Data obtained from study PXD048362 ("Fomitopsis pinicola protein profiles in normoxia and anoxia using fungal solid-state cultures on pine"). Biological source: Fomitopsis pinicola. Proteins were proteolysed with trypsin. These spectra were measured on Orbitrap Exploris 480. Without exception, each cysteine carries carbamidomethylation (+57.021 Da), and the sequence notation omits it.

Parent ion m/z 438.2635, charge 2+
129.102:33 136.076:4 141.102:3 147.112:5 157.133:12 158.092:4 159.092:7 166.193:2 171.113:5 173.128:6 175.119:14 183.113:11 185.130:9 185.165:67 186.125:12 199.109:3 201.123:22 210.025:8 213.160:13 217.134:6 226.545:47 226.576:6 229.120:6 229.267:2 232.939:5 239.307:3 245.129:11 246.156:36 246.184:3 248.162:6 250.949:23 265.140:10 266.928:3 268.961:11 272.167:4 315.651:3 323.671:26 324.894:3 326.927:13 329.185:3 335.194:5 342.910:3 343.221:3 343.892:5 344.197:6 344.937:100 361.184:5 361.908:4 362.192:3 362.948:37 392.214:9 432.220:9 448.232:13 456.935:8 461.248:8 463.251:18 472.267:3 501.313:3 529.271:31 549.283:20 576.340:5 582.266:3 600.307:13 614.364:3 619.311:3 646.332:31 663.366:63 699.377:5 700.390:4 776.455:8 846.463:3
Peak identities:
147.11 → y1
248.16 → y2
335.19 → y3
392.21 → y4
463.25 → y5
576.34 → y6
663.37 → y7
776.46 → y8
213.16 → b2
129.10 → y1-H2O
646.33 → y7-NH3
323.67 → y7-NH3^2+
185.17 → a2
329.19 → int SLAG
Possible sequences: {"VISLAGSTK": 0.99}
Mods: none
Elemental formula: C38H70N10O13
Mass error: +0.1 ppm
Matched intensity: 32%
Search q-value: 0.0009
Source protein: Carnitine O-acetyltransferase, mitochondrial (FOMPIDRAFT_1025351, S8DZF3)
Position in protein: 235-243
Further peaks fit a co-eluting peptide: IAGKPFVAPADAR, charge 3, m/z 438.25; its peaks: y1 175.12, b2 185.13, y2 246.16, y3 361.18, y4 432.22, y5 529.27, b6 614.36, y7 699.38